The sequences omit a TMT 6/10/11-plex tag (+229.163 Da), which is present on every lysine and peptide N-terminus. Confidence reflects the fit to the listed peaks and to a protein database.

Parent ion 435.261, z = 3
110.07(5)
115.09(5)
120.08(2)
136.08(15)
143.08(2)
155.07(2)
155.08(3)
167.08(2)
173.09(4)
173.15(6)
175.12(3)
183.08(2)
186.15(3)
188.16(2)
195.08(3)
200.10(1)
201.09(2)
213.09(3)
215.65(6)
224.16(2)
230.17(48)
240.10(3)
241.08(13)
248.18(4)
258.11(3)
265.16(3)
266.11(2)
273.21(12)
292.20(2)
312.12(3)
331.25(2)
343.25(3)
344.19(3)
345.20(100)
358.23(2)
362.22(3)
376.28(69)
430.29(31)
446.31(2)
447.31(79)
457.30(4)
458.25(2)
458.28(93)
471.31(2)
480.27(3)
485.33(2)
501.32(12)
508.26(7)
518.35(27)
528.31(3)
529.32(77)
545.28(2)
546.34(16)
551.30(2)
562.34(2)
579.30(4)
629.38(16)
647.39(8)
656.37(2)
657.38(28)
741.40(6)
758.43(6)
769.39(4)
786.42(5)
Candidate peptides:
1. DIAQEAAK (confidence 0.99)
Modifications: only the fixed ones | Chemical formula: C51[13C]8H100N12[15N]2O18 | Monoisotopic mass: 1302.7549 Da | Intensity explained: 80% | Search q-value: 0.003 | Precursor neutral mass: 1302.761 Da | Order not fixed by the main ion series: none
Fragment assignments:
mz,ion
115.09,AA-CO internal
143.08,AA internal
173.09,EA-CO internal
183.08,EA-H2O internal
200.10,AQ internal
201.09,EA internal
215.65,y2-NH3++
224.16,y2++
230.17,tag ion
240.10,QE-H2O internal
258.11,QE internal
345.20,b1
376.28,y1
430.29,a2
447.31,y2
458.28,b2
501.32,a3
518.35,y3
529.32,b3
629.38,y4-H2O
647.39,y4
657.38,b4
758.43,y5-NH3
769.39,b5-NH3
786.42,b5

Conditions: The specimen is from Lathyrus oleraceus subsp. oleraceus. Digested with trypsin. Spectra from Q Exactive, fragmentation method HCD.